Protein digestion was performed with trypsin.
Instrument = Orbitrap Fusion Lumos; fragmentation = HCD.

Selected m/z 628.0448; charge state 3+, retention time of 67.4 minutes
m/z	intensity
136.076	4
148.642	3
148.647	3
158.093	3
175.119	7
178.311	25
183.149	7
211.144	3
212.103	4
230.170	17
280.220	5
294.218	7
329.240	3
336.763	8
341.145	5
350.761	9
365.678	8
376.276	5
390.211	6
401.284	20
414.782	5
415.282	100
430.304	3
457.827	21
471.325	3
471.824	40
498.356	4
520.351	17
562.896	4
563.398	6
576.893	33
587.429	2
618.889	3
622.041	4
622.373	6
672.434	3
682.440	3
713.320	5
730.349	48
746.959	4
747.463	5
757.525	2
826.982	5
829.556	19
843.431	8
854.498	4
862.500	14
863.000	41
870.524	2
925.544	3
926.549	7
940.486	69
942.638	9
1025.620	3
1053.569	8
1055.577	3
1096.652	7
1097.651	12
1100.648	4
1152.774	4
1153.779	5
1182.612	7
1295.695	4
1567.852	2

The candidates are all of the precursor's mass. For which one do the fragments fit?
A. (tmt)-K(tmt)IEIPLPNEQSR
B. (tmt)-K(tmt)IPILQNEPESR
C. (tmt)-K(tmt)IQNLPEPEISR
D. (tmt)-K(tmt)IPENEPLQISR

(tmt)-K(tmt)IEIPLPNEQSR, option A. The matched b and y ions number 21 for A, 7 for B, 8 for C and 7 for D.

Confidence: very high, 99%
Labelled peaks:
m/z 158.09: y1-17
m/z 175.12: y1
m/z 183.15: internal IP-28
m/z 211.14: internal IP
m/z 212.10: internal PN
m/z 230.17: whole tag
m/z 294.22: b1^2
m/z 341.15: internal PNE
m/z 350.76: b2^2
m/z 365.68: y6^2
m/z 390.21: y3
m/z 415.28: b3^2
m/z 471.82: b4^2
m/z 520.35: b5^2
m/z 576.89: b6^2
m/z 587.43: b1
m/z 622.04: precursor-18^3
m/z 622.37: precursor-17^3
m/z 682.44: b8^2
m/z 713.32: y6-17
m/z 730.35: y6
m/z 746.96: b9^2
m/z 747.46: b9^2 isotope
m/z 829.56: b3
m/z 843.43: y7
m/z 940.49: y8
m/z 942.64: b4
m/z 1053.57: y9
m/z 1152.77: b6
m/z 1153.78: b6 isotope
m/z 1182.61: y10
m/z 1295.70: y11